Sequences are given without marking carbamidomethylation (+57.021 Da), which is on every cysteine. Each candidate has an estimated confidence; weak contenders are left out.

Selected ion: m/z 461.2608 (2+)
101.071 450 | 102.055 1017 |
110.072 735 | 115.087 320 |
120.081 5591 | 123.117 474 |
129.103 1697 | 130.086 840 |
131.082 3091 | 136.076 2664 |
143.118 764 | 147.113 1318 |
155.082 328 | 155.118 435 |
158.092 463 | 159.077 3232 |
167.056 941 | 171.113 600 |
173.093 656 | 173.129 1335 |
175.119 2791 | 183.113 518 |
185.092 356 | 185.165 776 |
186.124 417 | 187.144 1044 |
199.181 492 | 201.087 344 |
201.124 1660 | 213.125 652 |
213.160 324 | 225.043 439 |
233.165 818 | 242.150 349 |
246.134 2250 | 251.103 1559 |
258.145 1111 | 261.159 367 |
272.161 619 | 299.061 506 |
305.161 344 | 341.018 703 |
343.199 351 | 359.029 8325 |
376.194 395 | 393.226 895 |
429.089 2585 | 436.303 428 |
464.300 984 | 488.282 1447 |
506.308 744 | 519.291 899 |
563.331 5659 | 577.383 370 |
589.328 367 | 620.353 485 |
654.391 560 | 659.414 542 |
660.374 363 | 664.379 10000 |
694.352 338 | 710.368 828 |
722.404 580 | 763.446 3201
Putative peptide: SAVTGLAFR
Assignment confidence: very high, 99%
Monoisotopic mass: 920.5080 Da
Error: -1.0 ppm
Share of listed intensity explained: 51%
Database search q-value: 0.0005
From protein: Uncharacterized protein (Tb10.70.4960, Q38BX5)
Position in protein: 268-276
Protein's organism: Trypanosoma brucei
Order taken from the database: S1-A2, A7-F8
Labelled peaks:
y(1) 175.119
y(3) 393.226
y(4) 506.308
y(5) 563.331
y(6) 664.379
y(7) 763.446
b(2) 159.077
b(3) 258.145
y(1)-NH3 158.092
y(2)-NH3 305.161
y(3)-NH3 376.194
a(2) 131.082
internal-AV-CO 143.118
internal-AV 171.113
internal-VT-CO 173.129
internal-VT-H2O 183.113
internal-VT 201.124
internal-GLA 242.150
internal-AVT 272.161
internal-TGLA 343.199
imm(F) 120.081

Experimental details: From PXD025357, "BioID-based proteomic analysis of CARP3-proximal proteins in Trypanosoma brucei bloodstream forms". The sample is from Trypanosoma brucei. Sample conditions: material: cells; time: bloodstream form. enzyme=trypsin. MS used: Q Exactive. Where isotope peaks gave a fragment's charge, it was converted to its singly charged m/z.